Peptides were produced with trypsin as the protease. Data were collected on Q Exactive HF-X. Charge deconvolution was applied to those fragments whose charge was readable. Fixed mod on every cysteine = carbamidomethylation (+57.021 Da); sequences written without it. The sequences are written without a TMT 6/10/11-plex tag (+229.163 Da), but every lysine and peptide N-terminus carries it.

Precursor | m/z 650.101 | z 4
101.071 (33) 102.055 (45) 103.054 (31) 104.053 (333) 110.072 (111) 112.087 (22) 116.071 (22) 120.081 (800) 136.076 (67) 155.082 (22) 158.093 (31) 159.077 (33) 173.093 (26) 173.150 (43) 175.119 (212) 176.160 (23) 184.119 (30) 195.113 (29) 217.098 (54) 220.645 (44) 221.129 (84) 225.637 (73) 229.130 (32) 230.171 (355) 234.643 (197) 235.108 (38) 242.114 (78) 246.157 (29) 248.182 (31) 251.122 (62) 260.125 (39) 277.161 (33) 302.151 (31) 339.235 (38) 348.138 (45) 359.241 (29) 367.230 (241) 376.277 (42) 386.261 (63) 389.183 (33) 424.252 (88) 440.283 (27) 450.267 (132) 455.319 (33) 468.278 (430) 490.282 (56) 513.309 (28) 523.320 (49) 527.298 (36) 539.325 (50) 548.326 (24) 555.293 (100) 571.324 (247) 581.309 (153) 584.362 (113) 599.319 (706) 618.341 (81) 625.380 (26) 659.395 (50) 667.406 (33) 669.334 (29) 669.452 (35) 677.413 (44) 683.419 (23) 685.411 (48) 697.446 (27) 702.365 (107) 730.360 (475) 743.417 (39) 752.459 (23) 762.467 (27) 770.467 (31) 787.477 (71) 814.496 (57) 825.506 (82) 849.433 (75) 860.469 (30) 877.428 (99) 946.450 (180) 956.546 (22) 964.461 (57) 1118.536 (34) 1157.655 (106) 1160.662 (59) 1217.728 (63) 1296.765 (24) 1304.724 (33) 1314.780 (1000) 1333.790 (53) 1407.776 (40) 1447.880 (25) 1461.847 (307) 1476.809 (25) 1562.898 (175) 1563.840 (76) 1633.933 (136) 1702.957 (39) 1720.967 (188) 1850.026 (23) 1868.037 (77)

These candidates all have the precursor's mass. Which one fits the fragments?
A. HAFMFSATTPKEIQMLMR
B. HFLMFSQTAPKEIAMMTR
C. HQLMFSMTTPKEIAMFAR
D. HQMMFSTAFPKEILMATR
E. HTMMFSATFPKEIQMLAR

E, that is, HTMMFSATFPKEIQMLAR.

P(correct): 0.99
Explained peaks: 101.07 -> immonium Q, 102.06 -> immonium E, 104.05 -> immonium M, 110.07 -> immonium H, 112.09 -> immonium R-NH3, 120.08 -> immonium F, 155.08 -> int AT-H2O, 158.09 -> y1-NH3, 159.08 -> int SA, 173.09 -> int AT, 175.12 -> y1, 184.12 -> b1++, 217.10 -> int FS-H2O, 225.64 -> b2-H2O++, 229.13 -> y2-NH3, 230.17 -> intact tag, 234.64 -> b2++, 235.11 -> int FS, 242.11 -> int SAT-H2O, 246.16 -> y2, 260.13 -> int SAT, 339.24 -> a1, 359.24 -> y3, 367.23 -> b1, 440.28 -> a2, 450.27 -> b2-H2O, 455.32 -> int PK, 468.28 -> b2, 490.28 -> y4, 571.32 -> a3, 581.31 -> b3-H2O, 584.36 -> int PKE, 599.32 -> b3, 618.34 -> y5, 697.45 -> int PKEI, 702.37 -> a4, 730.36 -> b4, 825.51 -> int PKEIQ, 849.43 -> a5, 860.47 -> y7, 877.43 -> b5, 946.45 -> b6-H2O, 956.55 -> int PKEIQM, 964.46 -> b6, 1118.54 -> b8-H2O, 1217.73 -> y8, 1296.77 -> y9-H2O, 1314.78 -> y9, 1461.85 -> y10, 1562.90 -> y11, 1633.93 -> y12, 1702.96 -> y13-H2O, 1720.97 -> y13, 1850.03 -> y14-H2O, 1868.04 -> y14